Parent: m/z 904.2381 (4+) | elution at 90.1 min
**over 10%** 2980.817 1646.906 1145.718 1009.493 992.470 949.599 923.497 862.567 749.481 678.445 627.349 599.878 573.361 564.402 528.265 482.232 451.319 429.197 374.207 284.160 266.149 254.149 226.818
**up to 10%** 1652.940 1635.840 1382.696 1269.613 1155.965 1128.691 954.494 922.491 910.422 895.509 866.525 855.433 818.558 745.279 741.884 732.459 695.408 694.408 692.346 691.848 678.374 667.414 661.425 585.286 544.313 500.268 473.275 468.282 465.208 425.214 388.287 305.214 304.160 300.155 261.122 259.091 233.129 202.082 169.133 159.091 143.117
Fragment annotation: 451.319 -> y1 +K(tmtpro), 564.402 -> y2 +L, 678.445 -> y3 +N, 749.481 -> y4 +A, 862.567 -> y5 +L, 949.599 -> y6 +S, 1145.718 -> y8 +PV, 573.361 -> y8^2, 694.408 -> y11^2 +GGQ, 300.155 -> b3 +GIE, 429.197 -> b4 +E, 528.265 -> b5 +V, 585.286 -> b6 +G, 910.422 -> b9 +PNN, 1009.493 -> b10 +V, 1269.613 -> b12 +PY, 1382.696 -> b13 +I, 732.459 -> y4-NH3, 1128.691 -> y8-NH3, 992.470 -> b10-NH3, 1635.840 -> b16-H2O, 143.117 -> a2, 500.268 -> a5, 202.082 -> int SN, 233.129 -> int PY-CO, 254.149 -> int VGP, 259.091 -> int EE, 261.122 -> int PY, 266.149 -> int PVS-H2O, 284.160 -> int PVS, 374.207 -> int PYI, 425.214 -> int PNNV, 468.282 -> int PVSLA, 473.275 -> int VPYI, 544.313 -> int PYIVA, 305.214 -> cleaved tag
Likeliest peptide: GIEEVGPNNVPYIVATITSNSAGGQPVSLANLK(tmtpro) - confident, 99%
Elemental formula: C153[13C]7H262N40[15N]2O52 | Precursor mass error: -2.5 ppm | Share of listed intensity explained: 70% | Observed mass: 3612.923 Da

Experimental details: The peptides come from proteins digested with trypsin. Mass spectrometer used: Orbitrap Fusion Lumos.